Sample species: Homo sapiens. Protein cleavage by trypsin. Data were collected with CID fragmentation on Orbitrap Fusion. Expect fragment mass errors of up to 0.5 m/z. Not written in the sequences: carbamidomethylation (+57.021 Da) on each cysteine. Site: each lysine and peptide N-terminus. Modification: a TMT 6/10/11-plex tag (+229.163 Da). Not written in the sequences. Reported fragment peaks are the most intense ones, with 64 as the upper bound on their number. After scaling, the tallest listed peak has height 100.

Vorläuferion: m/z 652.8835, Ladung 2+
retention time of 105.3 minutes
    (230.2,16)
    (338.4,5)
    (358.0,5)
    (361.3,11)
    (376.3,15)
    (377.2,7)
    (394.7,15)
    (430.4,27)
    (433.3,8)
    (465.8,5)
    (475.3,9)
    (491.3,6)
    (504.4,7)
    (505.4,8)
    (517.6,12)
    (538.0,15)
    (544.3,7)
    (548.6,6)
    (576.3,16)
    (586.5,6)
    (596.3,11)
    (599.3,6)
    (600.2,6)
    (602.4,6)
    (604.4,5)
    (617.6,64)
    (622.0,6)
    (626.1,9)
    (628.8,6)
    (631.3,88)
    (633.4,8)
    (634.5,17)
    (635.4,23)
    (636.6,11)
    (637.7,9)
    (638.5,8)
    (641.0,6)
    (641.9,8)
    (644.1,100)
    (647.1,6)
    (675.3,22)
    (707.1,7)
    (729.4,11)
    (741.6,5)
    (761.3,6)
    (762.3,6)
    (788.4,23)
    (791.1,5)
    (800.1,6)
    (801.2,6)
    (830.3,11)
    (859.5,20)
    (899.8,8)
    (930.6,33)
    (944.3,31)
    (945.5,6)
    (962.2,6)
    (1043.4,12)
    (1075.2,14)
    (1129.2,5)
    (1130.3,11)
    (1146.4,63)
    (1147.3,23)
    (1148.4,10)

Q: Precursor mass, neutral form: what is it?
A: Multiplying (m/z − 1.00728) by 2 gives a neutral mass of 1303.752 Da.

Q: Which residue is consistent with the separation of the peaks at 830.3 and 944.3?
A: The difference is 114.0, which corresponds to asparagine (N), residue mass 114.0.

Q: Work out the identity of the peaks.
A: 729.4 y7; 830.3 y8; 944.3 y9; 361.3 b1; 475.3 b2; 576.3 b3; 675.3 b4; 788.4 b5; 859.5 b6; 930.6 b7; 1043.4 b8; 644.1 precursor-H2O^2+; 945.5 y9 isotope

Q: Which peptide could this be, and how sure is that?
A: MNTVIAALSR
Probability: 99%

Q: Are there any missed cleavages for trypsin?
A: None were missed.

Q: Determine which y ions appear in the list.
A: y7, y8 and y9.

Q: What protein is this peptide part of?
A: Corticosteroid-binding globulin (SERPINA6, P08185), residues 273 to 282.

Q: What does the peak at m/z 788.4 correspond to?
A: The annotation at m/z 788.4 is b5, which stands for the first 5 residues (MNTVI), charge 1+.